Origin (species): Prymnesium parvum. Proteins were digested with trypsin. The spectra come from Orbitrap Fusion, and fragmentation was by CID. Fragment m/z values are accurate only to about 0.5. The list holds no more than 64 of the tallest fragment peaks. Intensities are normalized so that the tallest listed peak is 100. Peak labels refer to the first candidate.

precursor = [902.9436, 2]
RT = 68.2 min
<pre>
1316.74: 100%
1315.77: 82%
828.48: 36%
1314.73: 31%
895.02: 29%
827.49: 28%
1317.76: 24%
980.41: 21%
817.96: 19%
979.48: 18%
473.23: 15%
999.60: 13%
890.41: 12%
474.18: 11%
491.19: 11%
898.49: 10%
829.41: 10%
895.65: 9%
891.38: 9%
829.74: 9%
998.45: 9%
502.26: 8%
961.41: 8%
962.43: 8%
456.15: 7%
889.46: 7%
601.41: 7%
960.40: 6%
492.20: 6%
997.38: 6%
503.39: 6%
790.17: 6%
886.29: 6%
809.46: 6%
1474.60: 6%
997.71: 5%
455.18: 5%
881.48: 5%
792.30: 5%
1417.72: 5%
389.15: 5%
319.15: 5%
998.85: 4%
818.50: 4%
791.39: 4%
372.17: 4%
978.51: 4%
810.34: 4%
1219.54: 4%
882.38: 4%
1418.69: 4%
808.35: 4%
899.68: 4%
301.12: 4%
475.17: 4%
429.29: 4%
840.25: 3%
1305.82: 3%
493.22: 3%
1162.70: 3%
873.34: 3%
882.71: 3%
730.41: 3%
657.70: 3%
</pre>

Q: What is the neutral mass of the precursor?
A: With 1.00728 as the proton mass, (m/z − 1.00728) × 2 = 1803.873 Da.

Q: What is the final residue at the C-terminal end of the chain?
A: Lysine, i.e. K.

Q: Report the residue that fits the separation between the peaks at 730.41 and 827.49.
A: That is a gap of 97.08, so it matches proline (P) (residue mass 97.05).

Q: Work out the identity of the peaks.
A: {"y_3": 389.15, "y_4": 502.26, "y_5": 601.41, "y_6": 730.41, "y_7": 827.49, "y_8": 898.49, "y_9": 997.71, "y_12": 1314.73, "b_5": 491.19, "b_8": 808.35, "b_10": 978.51, "y_7-H2O": 809.46, "y_8-NH3": 881.48, "y_9-H2O": 979.48, "b_5-H2O": 473.23, "b_9-H2O": 889.46, "b_9-NH3": 890.41, "b_10-H2O": 960.40, "b_10-NH3": 961.41, "y_8 iso1": 899.68}

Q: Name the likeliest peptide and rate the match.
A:
1. TAC[+57.0215]GTPGYVAPEVLQNK, probability 99%

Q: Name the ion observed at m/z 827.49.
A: Ion: y_7. m/z: 827.49. Corresponds to the last 7 residues (PEVLQNK), charge 1+.

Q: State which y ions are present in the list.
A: y3, y4, y5, y6, y7, y8, y9 and y12.